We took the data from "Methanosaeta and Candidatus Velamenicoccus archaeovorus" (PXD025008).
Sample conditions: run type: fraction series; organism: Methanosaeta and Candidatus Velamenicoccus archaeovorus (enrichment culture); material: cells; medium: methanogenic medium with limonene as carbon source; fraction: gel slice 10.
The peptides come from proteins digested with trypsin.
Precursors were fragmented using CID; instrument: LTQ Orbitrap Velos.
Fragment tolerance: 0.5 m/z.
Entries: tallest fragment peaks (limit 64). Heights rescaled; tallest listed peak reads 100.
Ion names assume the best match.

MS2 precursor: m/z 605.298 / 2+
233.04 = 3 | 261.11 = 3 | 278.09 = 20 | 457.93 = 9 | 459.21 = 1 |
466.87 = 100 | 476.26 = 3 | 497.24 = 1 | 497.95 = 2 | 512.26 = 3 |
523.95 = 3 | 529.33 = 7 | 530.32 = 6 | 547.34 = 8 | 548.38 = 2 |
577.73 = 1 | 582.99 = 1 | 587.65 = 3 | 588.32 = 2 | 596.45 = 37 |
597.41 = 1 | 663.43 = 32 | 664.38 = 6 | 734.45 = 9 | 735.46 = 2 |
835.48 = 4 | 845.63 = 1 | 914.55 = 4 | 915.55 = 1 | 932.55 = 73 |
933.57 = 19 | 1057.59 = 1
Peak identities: 663.43 -> y5; 734.45 -> y6 +A; 835.48 -> y7 +T; 932.55 -> y8 +P; 466.87 -> y8++; 523.95 -> y9++ +N; 278.09 -> b2 +YN; 476.26 -> b4 +PT; 547.34 -> b5 +A; 914.55 -> y8-H2O; 457.93 -> y8-H2O++; 261.11 -> b2-NH3; 459.21 -> b4-NH3; 529.33 -> b5-H2O; 596.45 -> precursor-H2O++; 664.38 -> y5 13C; 735.46 -> y6 13C; 933.57 -> y8 13C
What it could be:
1) YNPTAPYEVR | almost certain, 99%
Mods: none | Calculated mass: 1208.5826 Da | Explained intensity: 92% | Neutral mass: 1208.581 Da | Order taken from the database: P6-R10